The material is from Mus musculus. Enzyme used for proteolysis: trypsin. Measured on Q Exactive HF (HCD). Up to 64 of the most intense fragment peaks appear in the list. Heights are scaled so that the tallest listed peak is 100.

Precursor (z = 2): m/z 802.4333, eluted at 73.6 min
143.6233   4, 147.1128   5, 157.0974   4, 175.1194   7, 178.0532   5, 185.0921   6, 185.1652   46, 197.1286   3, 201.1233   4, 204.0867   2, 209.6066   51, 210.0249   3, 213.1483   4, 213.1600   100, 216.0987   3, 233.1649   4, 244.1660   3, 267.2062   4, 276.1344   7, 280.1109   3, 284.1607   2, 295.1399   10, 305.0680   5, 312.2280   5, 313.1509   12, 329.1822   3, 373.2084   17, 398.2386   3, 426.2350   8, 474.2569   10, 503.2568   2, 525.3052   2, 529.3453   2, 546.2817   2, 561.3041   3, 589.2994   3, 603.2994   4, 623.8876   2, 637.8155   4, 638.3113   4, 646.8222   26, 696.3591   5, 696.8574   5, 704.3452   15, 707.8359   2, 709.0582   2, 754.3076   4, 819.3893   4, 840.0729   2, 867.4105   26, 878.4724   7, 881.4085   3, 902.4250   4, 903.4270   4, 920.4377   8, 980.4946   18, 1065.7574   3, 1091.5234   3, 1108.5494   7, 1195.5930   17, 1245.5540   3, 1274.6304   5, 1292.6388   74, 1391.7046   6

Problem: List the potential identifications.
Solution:
1) VLVPSQLYTETPEK (firm, 99%)

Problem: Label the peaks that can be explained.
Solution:
213.1600,b2
1292.6388,y11
185.1652,a2
646.8222,y11^2
867.4105,y7
980.4946,y8
373.2084,y3
1195.5930,y10
704.3452,y6
313.1509,int. PSQ
474.2569,y4
295.1399,int. PSQ-H2O
426.2350,int. PSQL
1108.5494,y9
185.0921,int. PS
1391.7046,y12
696.8574,y12^2 isotope
312.2280,b3
1274.6304,y11-H2O
147.1128,y1
696.3591,y12^2
638.3113,y11-NH3^2
603.2994,y5
637.8155,y11-H2O^2
157.0974,int. PS-CO
1091.5234,y9-NH3
589.2994,int. PSQLY
216.0987,int. SQ
197.1286,int. VP
329.1822,int. SQL
284.1607,int. VPS

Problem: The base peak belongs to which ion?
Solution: m/z 213.1600 represents b2, namely the first 2 residues (VL), charge 1+.

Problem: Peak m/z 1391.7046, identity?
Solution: You are looking at y12 at m/z 1391.7046, which corresponds to the last 12 residues (VPSQLYTETPEK), charge 1+.

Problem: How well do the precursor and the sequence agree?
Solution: Error in ppm: +1.0 (calculated m/z 802.4325).

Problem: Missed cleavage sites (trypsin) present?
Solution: No site was missed.